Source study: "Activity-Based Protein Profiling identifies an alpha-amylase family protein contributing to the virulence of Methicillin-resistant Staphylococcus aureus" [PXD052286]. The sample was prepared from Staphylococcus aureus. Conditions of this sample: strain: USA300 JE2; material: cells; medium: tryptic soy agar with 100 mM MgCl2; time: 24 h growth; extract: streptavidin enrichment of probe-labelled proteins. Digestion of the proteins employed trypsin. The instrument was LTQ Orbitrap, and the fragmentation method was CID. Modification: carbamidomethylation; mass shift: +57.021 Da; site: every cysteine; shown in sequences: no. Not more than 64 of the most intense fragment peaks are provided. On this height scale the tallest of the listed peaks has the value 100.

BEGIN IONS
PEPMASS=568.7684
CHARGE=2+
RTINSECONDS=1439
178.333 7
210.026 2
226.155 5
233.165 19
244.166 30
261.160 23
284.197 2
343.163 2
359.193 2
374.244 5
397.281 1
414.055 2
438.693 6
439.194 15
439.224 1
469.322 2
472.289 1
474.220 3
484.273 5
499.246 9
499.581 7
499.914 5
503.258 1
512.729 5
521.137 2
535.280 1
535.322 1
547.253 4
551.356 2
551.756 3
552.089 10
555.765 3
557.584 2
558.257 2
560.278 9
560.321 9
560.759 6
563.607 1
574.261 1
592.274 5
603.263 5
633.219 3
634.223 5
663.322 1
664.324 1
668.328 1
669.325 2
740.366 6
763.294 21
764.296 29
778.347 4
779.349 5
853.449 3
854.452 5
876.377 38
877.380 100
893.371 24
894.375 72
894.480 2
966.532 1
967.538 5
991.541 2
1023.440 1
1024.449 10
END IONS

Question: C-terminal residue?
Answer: Lysine (K).

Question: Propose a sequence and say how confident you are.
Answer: IFICEDDPK 0.99

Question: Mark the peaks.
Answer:
y2-H2O	226.155
a2	233.165
y2	244.166
b2	261.160
y3	359.193
b3	374.244
y7^2+	438.693
y4	474.220
y5	603.263
b5	663.322
y6	763.294
b6	778.347
y7	876.377
b7	893.371
y8	1023.440

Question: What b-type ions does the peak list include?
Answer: b2, b3, b5, b6 and b7.

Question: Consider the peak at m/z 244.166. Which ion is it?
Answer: Ion: y2. m/z: 244.166. Corresponds to the last 2 residues (PK), charge 1+.

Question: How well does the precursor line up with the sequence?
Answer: From the calculated m/z, 568.7683, an error of +0.3 ppm follows.

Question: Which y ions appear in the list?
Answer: y2, y3, y4, y5, y6, y7 and y8.